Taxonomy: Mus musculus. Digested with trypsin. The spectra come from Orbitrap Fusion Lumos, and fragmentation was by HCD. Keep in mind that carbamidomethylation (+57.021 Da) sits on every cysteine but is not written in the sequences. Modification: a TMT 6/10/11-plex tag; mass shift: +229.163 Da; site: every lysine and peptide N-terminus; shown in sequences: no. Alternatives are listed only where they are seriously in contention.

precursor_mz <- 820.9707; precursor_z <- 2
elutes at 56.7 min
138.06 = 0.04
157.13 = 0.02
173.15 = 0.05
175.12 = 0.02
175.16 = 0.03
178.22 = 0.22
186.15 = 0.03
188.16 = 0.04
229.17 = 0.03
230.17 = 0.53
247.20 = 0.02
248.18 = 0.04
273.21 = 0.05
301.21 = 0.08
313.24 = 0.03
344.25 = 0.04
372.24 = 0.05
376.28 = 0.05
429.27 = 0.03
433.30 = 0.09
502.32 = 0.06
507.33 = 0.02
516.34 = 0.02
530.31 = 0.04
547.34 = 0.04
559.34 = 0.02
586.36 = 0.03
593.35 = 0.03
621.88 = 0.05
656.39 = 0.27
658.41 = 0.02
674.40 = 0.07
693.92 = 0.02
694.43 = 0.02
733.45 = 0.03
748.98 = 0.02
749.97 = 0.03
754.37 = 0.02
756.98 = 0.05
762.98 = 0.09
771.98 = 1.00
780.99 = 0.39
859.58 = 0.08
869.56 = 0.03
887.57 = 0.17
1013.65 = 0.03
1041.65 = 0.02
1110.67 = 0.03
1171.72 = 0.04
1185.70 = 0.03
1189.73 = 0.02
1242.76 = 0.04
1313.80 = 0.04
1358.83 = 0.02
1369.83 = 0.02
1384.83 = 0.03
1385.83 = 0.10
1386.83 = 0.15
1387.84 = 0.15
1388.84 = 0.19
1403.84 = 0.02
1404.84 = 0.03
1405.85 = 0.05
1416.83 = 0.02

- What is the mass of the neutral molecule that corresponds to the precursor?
  Result 1639.927 Da; calc: (m/z − 1.00728) × 2.

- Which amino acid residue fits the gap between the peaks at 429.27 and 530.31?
  The separation is 101.04, consistent with threonine (T) at residue mass 101.05.

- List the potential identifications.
  AAGTKPGS[Phospho]GK - 99%

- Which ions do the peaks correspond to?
  771.98 -> parent-H3PO4++, 230.17 -> intact tag, 656.39 -> y5-H3PO4+, 887.57 -> b5+, 433.30 -> y2+, 301.21 -> b1+, 859.58 -> a5+, 502.32 -> y3-H3PO4+, 376.28 -> y1+, 372.24 -> b2+, 273.21 -> a1+, 621.88 -> y9-H3PO4++, 1171.72 -> y8-H3PO4+, 344.25 -> a2+, 1242.76 -> y9-H3PO4+, 530.31 -> b4+, 429.27 -> b3+, 1110.67 -> b8-H3PO4+, 869.56 -> b5-H2O+, 1013.65 -> y6-H3PO4+, 586.36 -> y8-H3PO4++, 507.33 -> y6-H3PO4++, 754.37 -> y5+, 559.34 -> y4-H3PO4+, 1041.65 -> b7+, 516.34 -> GTK internal

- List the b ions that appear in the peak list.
  b1, b2, b3, b4, b5 and b7.

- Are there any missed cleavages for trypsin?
  No site was missed.